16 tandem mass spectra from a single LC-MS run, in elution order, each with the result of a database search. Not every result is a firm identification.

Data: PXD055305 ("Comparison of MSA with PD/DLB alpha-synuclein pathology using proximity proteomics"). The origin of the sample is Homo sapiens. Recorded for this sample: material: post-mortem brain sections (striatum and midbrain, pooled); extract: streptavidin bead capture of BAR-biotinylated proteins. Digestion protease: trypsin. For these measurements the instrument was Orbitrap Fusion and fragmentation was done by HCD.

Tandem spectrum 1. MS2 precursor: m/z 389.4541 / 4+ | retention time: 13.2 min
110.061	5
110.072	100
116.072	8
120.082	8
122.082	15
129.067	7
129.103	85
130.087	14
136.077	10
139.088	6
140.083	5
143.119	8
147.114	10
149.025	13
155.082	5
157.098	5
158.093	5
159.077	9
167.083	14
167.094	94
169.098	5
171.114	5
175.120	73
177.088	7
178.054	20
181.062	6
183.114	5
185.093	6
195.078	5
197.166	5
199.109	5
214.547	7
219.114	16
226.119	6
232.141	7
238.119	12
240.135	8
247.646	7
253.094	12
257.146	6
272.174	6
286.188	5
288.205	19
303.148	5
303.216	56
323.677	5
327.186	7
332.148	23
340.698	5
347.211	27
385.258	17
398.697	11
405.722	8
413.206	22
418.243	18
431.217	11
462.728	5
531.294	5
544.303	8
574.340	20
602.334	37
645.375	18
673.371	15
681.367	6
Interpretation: HH(+57.02)VLHDQNVDKR
Match probability: 0.35
Alternative assignments: H(+57.02)HVLHDQNVDKR (0.30); (+57.02)-HHVLHDQNVDKR (0.10)
Peak identities (best match): 110.07 [immonium H], 158.09 [y1-NH3], 175.12 [y1], 286.19 [y2-NH3], 303.22 [y2], 332.15 [b2], 398.70 [b6++], 413.21 [b3-H2O], 418.24 [y3], 431.22 [b3], 462.73 [b7++], 544.30 [b4], 681.37 [b5]

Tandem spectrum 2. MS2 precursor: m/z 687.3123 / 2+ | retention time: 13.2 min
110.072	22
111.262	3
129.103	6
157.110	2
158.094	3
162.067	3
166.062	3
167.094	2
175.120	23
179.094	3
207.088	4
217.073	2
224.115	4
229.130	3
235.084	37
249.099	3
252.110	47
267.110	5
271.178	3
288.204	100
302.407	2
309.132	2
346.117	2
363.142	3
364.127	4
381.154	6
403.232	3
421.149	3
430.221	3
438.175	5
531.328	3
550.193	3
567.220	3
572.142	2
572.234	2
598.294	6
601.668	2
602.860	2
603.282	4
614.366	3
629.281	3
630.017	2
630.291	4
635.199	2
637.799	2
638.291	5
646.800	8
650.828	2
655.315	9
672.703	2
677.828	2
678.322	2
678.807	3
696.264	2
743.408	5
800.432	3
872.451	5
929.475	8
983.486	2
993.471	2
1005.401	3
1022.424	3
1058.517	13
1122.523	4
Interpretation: NHEE(+57.02)EM(+15.99)KDLR
Match probability: 0.75
Alternative assignments: none found
Peak identities: 110.07 [immonium H], 157.11 [y1-H2O], 158.09 [y1-NH3], 175.12 [y1], 224.12 [a2], 235.08 [b2-NH3], 249.10 [HE-H2O internal], 252.11 [b2], 267.11 [HE internal], 271.18 [y2-NH3], 288.20 [y2], 363.14 [b3-H2O], 364.13 [b3-NH3], 381.15 [b3], 403.23 [y3], 531.33 [y4], 550.19 [b4-NH3], 567.22 [b4], 598.29 [y9-CH4SO++], 614.37 [y5-CH4SO], 630.29 [y9++], 655.32 [precursor-CH4SO++], 696.26 [b5], 743.41 [y6-CH4SO], 929.48 [y7-CH4SO], 993.47 [y7], 1022.42 [b8-CH4SO], 1058.52 [y8-CH4SO], 1122.52 [y8]

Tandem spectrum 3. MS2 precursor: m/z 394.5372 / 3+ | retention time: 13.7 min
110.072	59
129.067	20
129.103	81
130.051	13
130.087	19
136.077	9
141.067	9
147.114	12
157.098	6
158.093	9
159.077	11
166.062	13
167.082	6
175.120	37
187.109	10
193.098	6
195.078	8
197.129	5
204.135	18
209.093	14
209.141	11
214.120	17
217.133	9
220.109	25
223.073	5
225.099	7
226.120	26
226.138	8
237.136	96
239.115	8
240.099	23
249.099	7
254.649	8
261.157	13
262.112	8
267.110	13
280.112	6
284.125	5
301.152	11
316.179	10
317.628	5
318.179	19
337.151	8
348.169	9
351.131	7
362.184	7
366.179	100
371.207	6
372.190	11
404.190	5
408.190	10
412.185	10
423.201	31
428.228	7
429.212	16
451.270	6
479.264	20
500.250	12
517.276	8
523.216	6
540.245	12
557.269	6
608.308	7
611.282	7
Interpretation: VHELE(+57.02)QQNK
Match probability: 0.60
Alternative assignments: none found
Peak identities: 110.07 [immonium H], 129.10 [y1-H2O], 130.09 [y1-NH3], 147.11 [y1], 209.14 [a2], 237.14 [b2], 261.16 [y2], 348.17 [b3-H2O], 366.18 [b3], 371.21 [y3-H2O], 372.19 [y3-NH3], 451.27 [a4], 479.26 [b4], 500.25 [y4-NH3], 517.28 [y4]

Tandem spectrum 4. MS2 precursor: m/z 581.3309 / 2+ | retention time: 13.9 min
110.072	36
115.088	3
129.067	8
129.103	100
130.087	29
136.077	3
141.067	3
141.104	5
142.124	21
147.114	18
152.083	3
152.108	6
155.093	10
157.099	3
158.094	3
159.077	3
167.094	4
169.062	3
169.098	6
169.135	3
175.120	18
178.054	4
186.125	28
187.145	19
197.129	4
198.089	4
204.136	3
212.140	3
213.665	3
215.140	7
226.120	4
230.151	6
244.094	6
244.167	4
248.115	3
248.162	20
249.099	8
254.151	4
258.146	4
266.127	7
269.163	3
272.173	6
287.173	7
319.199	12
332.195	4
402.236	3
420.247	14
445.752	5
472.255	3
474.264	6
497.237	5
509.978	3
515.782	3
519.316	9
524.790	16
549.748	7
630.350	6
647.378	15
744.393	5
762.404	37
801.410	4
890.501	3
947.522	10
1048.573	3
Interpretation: ITGKN(+0.98)QVTATK
Match probability: 0.99
Alternative assignments: none found
Mods: deamidation on N5
Calculated monoisotopic mass: 1160.6401 Da
Protein's organism: Homo sapiens
Peak identities: 129.10 [y1-H2O], 130.09 [y1-NH3], 141.07 [TG-H2O internal], 147.11 [y1], 159.08 [TG internal], 186.13 [GK internal], 187.15 [a2], 197.13 [b2-H2O], 215.14 [b2], 230.15 [y2-H2O], 244.09 [N(+0.98)Q internal], 244.17 [a3], 248.16 [y2], 254.15 [b3-H2O], 258.15 [b5++], 269.16 [TGK-H2O internal], 287.17 [TGK internal], 319.20 [y3], 402.24 [y4-H2O], 420.25 [y4], 445.75 [y8++], 474.26 [y9++], 515.78 [y10-H2O++], 519.32 [y5], 524.79 [y10++], 630.35 [y6-NH3], 647.38 [y6], 744.39 [y7-H2O], 762.40 [y7], 890.50 [y8], 947.52 [y9], 1048.57 [y10]

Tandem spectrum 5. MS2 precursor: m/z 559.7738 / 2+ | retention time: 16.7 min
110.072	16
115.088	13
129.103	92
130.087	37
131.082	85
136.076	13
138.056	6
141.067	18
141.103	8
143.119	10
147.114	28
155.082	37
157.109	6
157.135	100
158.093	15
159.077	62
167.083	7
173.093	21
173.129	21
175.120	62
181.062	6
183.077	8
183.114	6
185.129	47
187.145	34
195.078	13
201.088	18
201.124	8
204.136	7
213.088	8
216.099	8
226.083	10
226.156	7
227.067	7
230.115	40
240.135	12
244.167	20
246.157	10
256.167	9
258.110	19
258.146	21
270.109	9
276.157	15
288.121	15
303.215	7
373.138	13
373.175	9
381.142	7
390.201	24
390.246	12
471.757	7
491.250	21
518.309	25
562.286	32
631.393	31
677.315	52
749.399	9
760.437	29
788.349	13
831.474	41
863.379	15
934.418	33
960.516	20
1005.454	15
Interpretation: LAAE(+57.02)DATNEK
Match probability: 0.75
Alternative assignments: none found
Peak identities: 129.10 [y1-H2O], 130.09 [y1-NH3], 147.11 [y1], 157.14 [a2], 185.13 [b2], 256.17 [b3], 258.15 [y2-H2O], 270.11 [DAT-H2O internal], 276.16 [y2], 288.12 [DAT internal], 373.14 [AE(+57.02)D internal], 373.18 [y3-NH3], 390.20 [y3], 491.25 [y4], 562.29 [y5], 677.32 [y6], 863.38 [y7], 934.42 [y8], 1005.45 [y9]

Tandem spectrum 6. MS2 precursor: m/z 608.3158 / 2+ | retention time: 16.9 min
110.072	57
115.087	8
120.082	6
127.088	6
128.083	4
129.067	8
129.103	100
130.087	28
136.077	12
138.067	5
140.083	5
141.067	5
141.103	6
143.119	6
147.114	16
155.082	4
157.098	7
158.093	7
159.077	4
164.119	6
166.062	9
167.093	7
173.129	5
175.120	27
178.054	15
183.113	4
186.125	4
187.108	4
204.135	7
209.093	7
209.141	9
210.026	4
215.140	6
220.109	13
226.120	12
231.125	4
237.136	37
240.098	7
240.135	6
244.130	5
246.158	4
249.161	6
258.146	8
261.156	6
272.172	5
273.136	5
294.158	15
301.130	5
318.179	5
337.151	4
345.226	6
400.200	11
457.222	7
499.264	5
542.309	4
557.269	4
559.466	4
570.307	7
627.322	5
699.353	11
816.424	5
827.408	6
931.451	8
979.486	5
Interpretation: VHYLE(+57.02)QQNK
Match probability: 0.65
Alternative assignments: none found
Peak identities: 110.07 [immonium H], 129.10 [y1-H2O], 130.09 [y1-NH3], 136.08 [immonium Y], 147.11 [y1], 209.14 [a2], 237.14 [b2], 244.13 [y2-NH3], 261.16 [y2], 400.20 [b3], 499.26 [y4-H2O], 699.35 [b5], 816.42 [y6], 827.41 [b6], 979.49 [y7]

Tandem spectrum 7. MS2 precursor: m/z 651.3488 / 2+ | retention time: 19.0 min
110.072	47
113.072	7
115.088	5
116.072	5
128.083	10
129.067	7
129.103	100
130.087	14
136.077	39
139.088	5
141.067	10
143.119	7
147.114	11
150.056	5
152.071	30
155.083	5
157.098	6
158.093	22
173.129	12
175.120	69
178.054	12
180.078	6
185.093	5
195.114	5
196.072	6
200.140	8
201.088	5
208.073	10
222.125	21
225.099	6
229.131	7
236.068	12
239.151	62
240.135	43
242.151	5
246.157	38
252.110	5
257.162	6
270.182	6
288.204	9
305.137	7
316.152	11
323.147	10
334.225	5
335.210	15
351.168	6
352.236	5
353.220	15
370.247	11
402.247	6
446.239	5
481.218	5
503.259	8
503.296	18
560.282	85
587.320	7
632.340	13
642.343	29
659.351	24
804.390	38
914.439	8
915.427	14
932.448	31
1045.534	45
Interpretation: QKLQD(+57.02)ETNLR
Match probability: 0.75
Alternative assignments: none found
Peak identities: 158.09 [y1-NH3], 175.12 [y1], 239.15 [b2-H2O], 240.14 [b2-NH3], 242.15 [LQ internal], 257.16 [b2], 288.20 [y2], 352.24 [b3-H2O], 353.22 [b3-NH3], 370.25 [b3], 402.25 [y3], 503.30 [y4], 587.32 [y9++], 632.34 [y5], 642.34 [precursor-H2O++], 804.39 [y6], 914.44 [y7-H2O], 915.43 [y7-NH3], 932.45 [y7], 1045.53 [y8]

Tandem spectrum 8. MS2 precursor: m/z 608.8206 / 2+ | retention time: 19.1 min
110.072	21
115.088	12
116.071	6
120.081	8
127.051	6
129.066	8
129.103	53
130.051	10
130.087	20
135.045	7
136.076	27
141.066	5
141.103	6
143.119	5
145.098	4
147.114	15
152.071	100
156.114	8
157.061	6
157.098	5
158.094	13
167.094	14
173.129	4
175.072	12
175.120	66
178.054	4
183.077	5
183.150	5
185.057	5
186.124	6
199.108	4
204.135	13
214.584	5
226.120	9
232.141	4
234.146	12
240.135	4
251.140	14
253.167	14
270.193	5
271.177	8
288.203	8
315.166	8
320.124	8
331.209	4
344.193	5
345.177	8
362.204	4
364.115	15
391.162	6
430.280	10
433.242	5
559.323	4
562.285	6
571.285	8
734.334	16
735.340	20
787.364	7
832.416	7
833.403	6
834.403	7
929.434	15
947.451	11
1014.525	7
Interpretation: LRDD(+57.02)TEAAIR
Match probability: 0.60
Alternative assignments: LRDDTE(+57.02)AAIR (0.05); LRD(+57.02)DTEAAIR (0.05)
Peak identities (best match): 158.09 [y1-NH3], 175.12 [y1], 253.17 [b2-NH3], 270.19 [b2], 271.18 [y2-NH3], 288.20 [y2], 430.28 [y4], 559.32 [y5], 787.36 [b6], 832.42 [y7], 929.43 [b8], 947.45 [y8]

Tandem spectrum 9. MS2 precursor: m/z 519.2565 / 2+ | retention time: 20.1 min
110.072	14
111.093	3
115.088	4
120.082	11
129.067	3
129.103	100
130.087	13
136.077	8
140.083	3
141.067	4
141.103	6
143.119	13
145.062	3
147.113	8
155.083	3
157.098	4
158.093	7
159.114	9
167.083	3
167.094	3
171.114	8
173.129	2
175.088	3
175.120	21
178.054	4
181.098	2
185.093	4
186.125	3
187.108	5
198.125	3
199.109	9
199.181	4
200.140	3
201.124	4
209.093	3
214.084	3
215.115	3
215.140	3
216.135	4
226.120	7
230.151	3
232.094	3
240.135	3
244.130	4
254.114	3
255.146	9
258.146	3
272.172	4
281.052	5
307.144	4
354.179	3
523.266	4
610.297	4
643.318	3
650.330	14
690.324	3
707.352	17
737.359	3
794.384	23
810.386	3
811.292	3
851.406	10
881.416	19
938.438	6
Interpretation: not identified

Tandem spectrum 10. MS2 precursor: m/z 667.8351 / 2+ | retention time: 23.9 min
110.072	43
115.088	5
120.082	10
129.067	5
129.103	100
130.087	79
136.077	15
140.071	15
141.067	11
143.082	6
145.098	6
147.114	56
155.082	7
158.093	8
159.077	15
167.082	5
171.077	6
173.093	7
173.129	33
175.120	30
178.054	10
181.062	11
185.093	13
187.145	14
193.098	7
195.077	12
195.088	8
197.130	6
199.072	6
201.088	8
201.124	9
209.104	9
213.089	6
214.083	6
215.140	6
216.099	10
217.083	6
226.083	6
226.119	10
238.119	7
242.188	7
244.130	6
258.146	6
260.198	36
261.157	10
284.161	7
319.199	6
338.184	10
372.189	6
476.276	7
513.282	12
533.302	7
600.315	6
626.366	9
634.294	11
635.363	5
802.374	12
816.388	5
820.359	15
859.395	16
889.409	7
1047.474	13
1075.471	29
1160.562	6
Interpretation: (+57.02)-SDQSRLDSELK
Match probability: 0.15
Alternative assignments: SDQSRLDSE(+57.02)LK (0.10); SDQSRLD(+57.02)SELK (0.10); SD(+57.02)QSRLDSELK (0.10)
Peak identities (best match): 129.10 [y1-H2O], 130.09 [y1-NH3], 147.11 [y1], 242.19 [y2-H2O], 260.20 [y2], 476.28 [y4], 859.40 [b7], 1047.47 [a9], 1075.47 [b9]

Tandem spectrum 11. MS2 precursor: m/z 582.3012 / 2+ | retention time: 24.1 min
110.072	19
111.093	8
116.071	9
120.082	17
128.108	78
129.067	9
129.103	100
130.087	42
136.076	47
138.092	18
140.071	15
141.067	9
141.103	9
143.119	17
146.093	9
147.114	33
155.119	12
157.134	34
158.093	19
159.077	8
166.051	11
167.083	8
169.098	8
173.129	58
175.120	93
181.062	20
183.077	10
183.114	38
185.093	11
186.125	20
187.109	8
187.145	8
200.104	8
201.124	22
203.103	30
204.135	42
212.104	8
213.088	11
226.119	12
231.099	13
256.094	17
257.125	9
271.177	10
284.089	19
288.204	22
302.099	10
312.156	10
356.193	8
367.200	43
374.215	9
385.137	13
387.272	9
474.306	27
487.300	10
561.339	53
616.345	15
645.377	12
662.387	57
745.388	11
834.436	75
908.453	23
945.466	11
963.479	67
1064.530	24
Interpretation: VTED(+57.02)TSSVLR
Match probability: 0.75
Alternative assignments: none found
Peak identities: 158.09 [y1-NH3], 173.13 [a2], 175.12 [y1], 183.11 [b2-H2O], 201.12 [b2], 271.18 [y2-NH3], 288.20 [y2], 312.16 [b3-H2O], 387.27 [y3], 474.31 [y4], 561.34 [y5], 662.39 [y6], 834.44 [y7], 945.47 [y8-H2O], 963.48 [y8], 1064.53 [y9]

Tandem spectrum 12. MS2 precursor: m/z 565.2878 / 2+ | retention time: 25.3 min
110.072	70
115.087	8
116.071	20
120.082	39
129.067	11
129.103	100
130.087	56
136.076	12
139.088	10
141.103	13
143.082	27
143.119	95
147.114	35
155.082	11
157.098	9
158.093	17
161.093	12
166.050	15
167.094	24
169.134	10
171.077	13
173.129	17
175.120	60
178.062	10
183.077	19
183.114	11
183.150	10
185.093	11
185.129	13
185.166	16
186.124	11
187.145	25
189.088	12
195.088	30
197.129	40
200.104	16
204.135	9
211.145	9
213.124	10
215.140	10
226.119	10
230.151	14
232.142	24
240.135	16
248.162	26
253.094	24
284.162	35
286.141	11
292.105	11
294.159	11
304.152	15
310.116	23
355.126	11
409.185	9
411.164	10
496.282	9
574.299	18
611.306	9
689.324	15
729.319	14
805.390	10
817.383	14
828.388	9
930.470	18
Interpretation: AQLQDLND(+57.02)R
Match probability: 0.35
Alternative assignments: none found
Peak identities: 158.09 [y1-NH3], 175.12 [y1], 183.08 [b2-NH3], 200.10 [b2], 574.30 [y4], 689.32 [y5], 817.38 [y6], 930.47 [y7]

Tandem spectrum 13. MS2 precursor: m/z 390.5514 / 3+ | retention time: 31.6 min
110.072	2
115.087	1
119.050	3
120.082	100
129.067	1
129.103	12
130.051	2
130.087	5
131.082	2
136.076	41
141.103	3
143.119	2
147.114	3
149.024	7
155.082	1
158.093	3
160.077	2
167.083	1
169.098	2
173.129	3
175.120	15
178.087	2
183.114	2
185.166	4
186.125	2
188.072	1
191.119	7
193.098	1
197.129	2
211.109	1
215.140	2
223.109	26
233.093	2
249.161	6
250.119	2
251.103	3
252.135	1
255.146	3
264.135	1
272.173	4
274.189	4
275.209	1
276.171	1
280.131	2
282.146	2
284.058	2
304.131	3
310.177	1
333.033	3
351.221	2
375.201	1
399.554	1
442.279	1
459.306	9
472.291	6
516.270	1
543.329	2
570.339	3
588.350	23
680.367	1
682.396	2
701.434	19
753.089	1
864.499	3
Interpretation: FASYIEK(+57.02)VR
Match probability: 0.75
Alternative assignments: none found
Peak identities: 120.08 [immonium F], 136.08 [immonium Y], 158.09 [y1-NH3], 175.12 [y1], 191.12 [a2], 223.11 [SY-CO internal], 233.09 [SY-H2O internal], 251.10 [SY internal], 274.19 [y2], 351.22 [y5++], 442.28 [y3-NH3], 459.31 [y3], 570.34 [y4-H2O], 588.35 [y4], 701.43 [y5], 864.50 [y6]

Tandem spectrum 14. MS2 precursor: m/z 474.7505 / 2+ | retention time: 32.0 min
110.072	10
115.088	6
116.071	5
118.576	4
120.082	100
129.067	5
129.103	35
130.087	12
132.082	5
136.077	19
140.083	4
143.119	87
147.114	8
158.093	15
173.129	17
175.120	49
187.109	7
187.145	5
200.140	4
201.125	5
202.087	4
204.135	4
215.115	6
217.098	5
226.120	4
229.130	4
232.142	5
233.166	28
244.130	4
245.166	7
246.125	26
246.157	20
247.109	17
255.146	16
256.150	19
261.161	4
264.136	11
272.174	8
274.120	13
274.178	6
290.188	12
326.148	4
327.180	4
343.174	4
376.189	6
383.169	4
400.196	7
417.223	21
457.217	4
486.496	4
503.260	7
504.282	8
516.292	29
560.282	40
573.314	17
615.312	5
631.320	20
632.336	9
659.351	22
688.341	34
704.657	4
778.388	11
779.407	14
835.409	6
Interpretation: LFD(+57.02)VGGQR
Match probability: 0.35
Alternative assignments: none found
Peak identities: 120.08 [immonium F], 158.09 [y1-NH3], 175.12 [y1], 233.17 [a2], 261.16 [b2], 343.17 [y3-NH3], 400.20 [y4-NH3], 417.22 [y4], 516.29 [y5], 688.34 [y6], 835.41 [y7]

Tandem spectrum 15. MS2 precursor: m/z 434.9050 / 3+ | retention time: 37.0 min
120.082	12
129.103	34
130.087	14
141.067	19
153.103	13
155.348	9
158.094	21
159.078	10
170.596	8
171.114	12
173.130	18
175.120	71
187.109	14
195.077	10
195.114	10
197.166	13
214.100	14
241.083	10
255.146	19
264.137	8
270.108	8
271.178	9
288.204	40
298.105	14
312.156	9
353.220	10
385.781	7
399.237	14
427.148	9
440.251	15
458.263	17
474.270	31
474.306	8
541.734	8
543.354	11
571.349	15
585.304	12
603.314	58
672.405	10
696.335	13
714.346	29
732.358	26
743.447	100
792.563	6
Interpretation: KIESLEEE(+57.02)IR
Match probability: 0.60
Alternative assignments: KIESLEE(+57.02)EIR (0.10)
Peak identities (best match): 158.09 [y1-NH3], 175.12 [y1], 271.18 [y2-NH3], 288.20 [y2], 353.22 [b3-H2O], 440.25 [b4-H2O], 458.26 [b4], 474.27 [y3], 543.35 [a5], 571.35 [b5], 585.30 [y4-H2O], 603.31 [y4], 714.35 [y5-H2O], 732.36 [y5]

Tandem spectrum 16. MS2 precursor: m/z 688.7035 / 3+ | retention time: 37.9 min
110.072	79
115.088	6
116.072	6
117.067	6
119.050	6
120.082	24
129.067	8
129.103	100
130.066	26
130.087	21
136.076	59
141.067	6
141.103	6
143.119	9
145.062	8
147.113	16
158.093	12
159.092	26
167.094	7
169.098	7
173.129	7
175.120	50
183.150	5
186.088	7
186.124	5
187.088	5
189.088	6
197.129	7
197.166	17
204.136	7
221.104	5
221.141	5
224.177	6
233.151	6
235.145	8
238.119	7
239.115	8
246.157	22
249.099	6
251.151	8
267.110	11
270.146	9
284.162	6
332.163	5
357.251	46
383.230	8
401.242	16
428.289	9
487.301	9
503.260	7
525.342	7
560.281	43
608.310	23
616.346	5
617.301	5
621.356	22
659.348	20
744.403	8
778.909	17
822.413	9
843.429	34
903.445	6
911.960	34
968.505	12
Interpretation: KIHEE(+57.02)EVRELQEQLAR
Match probability: 0.35
Alternative assignments: KIHEEE(+57.02)VRELQEQLAR (0.35)
Peak identities (best match): 110.07 [immonium H], 158.09 [y1-NH3], 175.12 [y1], 224.18 [b2-H2O], 246.16 [y2], 487.30 [y4], 608.31 [y14+++], 616.35 [y5], 621.36 [y10++], 744.40 [y6], 778.91 [y12++], 843.43 [y13++], 903.45 [y14-NH3++], 911.96 [y14++], 968.51 [y15++]